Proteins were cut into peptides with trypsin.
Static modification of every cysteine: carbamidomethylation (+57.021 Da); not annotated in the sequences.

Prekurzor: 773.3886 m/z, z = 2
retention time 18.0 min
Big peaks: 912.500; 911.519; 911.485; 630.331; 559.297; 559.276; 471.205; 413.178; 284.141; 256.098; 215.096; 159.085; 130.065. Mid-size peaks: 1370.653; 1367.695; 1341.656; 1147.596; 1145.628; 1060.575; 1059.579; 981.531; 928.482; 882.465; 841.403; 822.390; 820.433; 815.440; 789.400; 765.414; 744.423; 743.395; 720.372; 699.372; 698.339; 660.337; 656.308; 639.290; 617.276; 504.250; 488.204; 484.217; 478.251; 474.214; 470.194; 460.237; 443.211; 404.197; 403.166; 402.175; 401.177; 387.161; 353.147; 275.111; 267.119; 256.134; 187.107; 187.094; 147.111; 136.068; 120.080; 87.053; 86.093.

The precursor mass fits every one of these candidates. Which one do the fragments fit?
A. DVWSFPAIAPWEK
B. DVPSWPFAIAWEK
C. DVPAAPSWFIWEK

A - DVWSFPAIAPWEK. Matched b and y ions per candidate: 9 for A, 3 for B and 2 for C.

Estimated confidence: 99%
Assigned peaks: 413.178 = internal-PWE, 630.331 = y5, 911.485 = y8, 559.297 = y4, 215.096 = b2, 470.194 = b4-H2O, 86.093 = imm(L/I), 187.107 = a2, 488.204 = b4, 120.080 = imm(F), 484.217 = internal-APWE, 1145.628 = y10, 401.177 = b3, 617.276 = b5-H2O, 743.395 = y6, 147.111 = y1